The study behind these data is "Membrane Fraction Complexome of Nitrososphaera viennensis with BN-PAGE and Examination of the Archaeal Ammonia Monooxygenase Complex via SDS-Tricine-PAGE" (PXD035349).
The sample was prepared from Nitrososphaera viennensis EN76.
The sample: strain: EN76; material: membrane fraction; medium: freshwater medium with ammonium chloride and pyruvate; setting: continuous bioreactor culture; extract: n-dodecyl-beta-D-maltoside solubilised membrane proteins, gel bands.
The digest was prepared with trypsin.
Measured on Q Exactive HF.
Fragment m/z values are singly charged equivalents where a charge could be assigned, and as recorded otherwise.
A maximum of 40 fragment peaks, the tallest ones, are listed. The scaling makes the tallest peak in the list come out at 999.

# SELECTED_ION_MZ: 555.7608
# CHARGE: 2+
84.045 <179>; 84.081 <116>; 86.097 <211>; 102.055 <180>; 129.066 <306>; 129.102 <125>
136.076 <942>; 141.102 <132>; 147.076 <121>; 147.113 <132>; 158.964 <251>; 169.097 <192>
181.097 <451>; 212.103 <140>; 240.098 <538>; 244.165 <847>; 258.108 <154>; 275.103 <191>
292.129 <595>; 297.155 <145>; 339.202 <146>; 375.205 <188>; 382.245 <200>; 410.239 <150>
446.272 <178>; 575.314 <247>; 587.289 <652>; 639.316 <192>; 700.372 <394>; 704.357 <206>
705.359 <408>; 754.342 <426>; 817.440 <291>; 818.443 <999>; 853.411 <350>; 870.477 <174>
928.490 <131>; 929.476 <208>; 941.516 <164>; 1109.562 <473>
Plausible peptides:
1) EQVDTYMPK	99%
Modified residues: none; Formula: C48H75N11O17S; Monoisotopic mass: 1109.5063 Da; Mass error: +0.7 ppm; Intensity explained: 36%; Cleavages seen: 6 of 8; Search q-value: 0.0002; From protein: Protein translocase subunit SecY (secY, A0A060HJD1); Position in protein: 461-469; Taxon: Nitrososphaera viennensis; Order not shown by the fragments: E1-Q2, T5-Y6
Fragment assignments:
ion	m/z
y1	147.113
y2	244.165
y3	375.205
y5	639.316
y6	754.342
y7	853.411
b2	258.108
y1-18	129.102
b2-18	240.098
a1	102.055
immonium E-18	84.045
immonium K-17	84.081
immonium Y	136.076